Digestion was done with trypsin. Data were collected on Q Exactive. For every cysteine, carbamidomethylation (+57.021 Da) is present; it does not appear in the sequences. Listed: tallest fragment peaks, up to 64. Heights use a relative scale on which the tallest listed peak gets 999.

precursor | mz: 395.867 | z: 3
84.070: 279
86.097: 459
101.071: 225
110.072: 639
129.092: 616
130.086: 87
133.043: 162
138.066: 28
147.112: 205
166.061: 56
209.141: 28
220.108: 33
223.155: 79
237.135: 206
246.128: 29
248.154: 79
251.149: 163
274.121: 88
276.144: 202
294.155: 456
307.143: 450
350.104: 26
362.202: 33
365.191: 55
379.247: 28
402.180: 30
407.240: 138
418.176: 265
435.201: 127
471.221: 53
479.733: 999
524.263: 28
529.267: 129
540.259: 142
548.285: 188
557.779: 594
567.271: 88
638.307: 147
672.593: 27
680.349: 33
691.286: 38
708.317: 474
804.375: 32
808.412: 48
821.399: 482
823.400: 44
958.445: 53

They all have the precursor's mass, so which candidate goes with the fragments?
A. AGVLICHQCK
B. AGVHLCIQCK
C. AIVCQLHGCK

B. In terms of matched b and y ions, the counts are 7 for A, 11 for B and 3 for C.

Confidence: 0.99
Ion assignments: {"86.097": "imm. L/I", "101.071": "a2", "110.072": "imm. H", "130.086": "y1-NH3", "133.043": "imm. C(cam)", "147.112": "y1", "209.141": "internal VH-CO", "223.155": "internal HL-CO", "237.135": "internal VH", "246.128": "internal LC-CO", "251.149": "internal HL", "274.121": "internal LC", "294.155": "internal GVH", "307.143": "y2", "365.191": "b4", "402.180": "internal CIQ", "407.240": "internal GVHL", "418.176": "y3-NH3", "435.201": "y3", "471.221": "y7-NH3++", "479.733": "y7++", "524.263": "internal HLCI", "529.267": "y8++", "548.285": "y4", "557.779": "y9++", "638.307": "b6", "691.286": "y5-NH3", "708.317": "y5", "804.375": "y6-NH3", "821.399": "y6"}